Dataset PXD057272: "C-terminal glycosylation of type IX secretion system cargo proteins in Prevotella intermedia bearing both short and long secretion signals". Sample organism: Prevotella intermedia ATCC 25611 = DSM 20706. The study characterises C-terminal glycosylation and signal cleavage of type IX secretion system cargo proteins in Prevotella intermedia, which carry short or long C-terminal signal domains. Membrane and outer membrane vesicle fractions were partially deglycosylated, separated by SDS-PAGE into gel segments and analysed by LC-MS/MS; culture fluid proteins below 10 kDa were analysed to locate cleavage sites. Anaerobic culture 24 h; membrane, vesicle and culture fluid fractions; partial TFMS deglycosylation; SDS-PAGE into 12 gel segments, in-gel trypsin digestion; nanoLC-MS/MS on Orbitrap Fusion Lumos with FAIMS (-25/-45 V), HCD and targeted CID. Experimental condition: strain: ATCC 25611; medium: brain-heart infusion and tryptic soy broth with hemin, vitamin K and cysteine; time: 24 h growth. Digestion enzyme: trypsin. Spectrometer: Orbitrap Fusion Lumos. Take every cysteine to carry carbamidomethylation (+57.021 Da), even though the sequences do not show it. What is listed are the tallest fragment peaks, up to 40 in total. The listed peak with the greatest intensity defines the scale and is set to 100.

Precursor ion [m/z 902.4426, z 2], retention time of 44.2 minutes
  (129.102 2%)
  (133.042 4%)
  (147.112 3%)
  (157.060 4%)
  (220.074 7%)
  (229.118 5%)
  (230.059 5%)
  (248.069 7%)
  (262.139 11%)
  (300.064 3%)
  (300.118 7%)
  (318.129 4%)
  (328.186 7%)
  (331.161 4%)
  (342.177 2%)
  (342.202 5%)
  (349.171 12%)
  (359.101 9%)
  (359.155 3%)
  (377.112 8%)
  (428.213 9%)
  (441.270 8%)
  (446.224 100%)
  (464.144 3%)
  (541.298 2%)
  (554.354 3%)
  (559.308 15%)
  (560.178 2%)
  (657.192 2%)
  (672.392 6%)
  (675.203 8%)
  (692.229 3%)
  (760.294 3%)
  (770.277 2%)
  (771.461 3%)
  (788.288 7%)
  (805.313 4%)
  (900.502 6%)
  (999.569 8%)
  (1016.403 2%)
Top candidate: CSESNNIVEVIIPSDK 0.99
Modifications: only the fixed ones
Calculated mass: 1802.8720 Da
Mass error: -0.8 ppm
Explained intensity: 92%
Backbone bonds with an ion: 13 of 15
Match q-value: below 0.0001
Source protein: DNA topoisomerase II (CTI16_01400, A0A2G8I2W5)
Residues: 10-25
Measured neutral mass: 1802.871 Da
Assignments:
y_1-H2O: 129.102
a_1: 133.042
y_1: 147.112
a_2: 220.074
internal-VE: 229.118
b_2-H2O: 230.059
b_2: 248.069
y_2: 262.139
internal-PSD: 300.118
internal-VEV: 328.186
y_3-H2O: 331.161
internal-NNI: 342.177
internal-IVE: 342.202
y_3: 349.171
b_3-H2O: 359.101
b_3: 377.112
y_4-H2O: 428.213
internal-IVEV: 441.270
y_4: 446.224
b_4: 464.144
y_5-H2O: 541.298
y_5: 559.308
b_5-H2O: 560.178
y_6: 672.392
b_6-NH3: 675.203
b_6: 692.229
y_7: 771.461
b_7-NH3: 788.288
b_7: 805.313
y_8: 900.502
y_9: 999.569
b_9-NH3: 1016.403